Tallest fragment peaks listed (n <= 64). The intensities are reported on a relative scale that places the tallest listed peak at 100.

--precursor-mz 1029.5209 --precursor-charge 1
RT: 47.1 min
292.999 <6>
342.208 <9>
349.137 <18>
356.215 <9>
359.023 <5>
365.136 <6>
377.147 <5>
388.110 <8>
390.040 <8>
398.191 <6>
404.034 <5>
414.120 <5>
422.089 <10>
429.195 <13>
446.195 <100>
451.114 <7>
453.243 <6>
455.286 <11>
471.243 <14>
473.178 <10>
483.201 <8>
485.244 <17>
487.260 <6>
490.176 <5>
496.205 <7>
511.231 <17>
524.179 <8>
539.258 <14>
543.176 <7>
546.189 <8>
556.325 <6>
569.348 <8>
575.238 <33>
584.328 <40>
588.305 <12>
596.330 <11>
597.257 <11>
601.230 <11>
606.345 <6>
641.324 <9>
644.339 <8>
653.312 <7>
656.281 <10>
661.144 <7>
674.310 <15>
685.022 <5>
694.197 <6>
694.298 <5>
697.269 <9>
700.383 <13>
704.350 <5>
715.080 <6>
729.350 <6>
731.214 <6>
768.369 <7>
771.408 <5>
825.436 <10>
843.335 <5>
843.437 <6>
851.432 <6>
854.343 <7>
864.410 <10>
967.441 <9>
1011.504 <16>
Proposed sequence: LELVEPSGW
How sure: 0.99
Molecular formula: C48H72N10O15; Bonds covered: 5 of 8; From protein: Anaphase-promoting complex subunit 10 (ANAPC10, Q9UM13); Position in protein: 111-119; Organism: Homo sapiens; Neutral mass: 1028.514 Da
Fragment matches: 349.137 -> y3 +SGW | 446.195 -> y4 +P | 575.238 -> y5 +E | 674.310 -> y6 +V | 356.215 -> b3 +LEL | 455.286 -> b4 +V | 584.328 -> b5 +E | 825.436 -> b8 +PSG | 656.281 -> y6-H2O | 556.325 -> a5 | 1011.504 -> p-H2O | 471.243 -> int. ELVE

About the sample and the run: The origin of the sample is Homo sapiens. Sample details: material: pleural effusion cells; clinical group: epithelioid malignant pleural mesothelioma; extract: HLA class I peptides (W6/32 immunoprecipitation). The spectra come from peptides that were not subjected to protease digestion. The data come from Bruker Daltonics timsTOF series.